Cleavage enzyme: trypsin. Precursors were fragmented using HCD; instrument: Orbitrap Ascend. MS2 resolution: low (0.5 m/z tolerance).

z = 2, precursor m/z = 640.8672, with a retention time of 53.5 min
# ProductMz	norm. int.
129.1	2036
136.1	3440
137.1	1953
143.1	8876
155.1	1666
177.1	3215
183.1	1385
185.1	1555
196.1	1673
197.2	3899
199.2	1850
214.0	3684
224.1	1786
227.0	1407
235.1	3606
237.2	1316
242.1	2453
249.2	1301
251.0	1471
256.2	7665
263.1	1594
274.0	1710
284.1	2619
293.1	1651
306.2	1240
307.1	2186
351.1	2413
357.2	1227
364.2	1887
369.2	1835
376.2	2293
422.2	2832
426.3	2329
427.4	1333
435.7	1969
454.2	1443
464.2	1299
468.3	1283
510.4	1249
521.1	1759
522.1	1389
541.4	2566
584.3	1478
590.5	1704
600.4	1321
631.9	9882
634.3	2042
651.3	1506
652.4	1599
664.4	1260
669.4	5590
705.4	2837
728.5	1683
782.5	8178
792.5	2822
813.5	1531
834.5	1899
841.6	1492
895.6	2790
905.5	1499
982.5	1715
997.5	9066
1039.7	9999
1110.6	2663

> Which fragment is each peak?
{"155.1": "y(1)", "426.3": "y(4)", "541.4": "y(5)", "669.4": "y(6)", "782.5": "y(7)", "895.6": "y(8)", "982.5": "y(9)", "1039.7": "y(10)", "242.1": "b(2)", "652.4": "y(6)-17", "224.1": "b(2)-18", "369.2": "b(4)-17", "631.9": "precursor-18^2"}

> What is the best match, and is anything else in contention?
{"QLGSILQDSLAK(+8)": "99%"}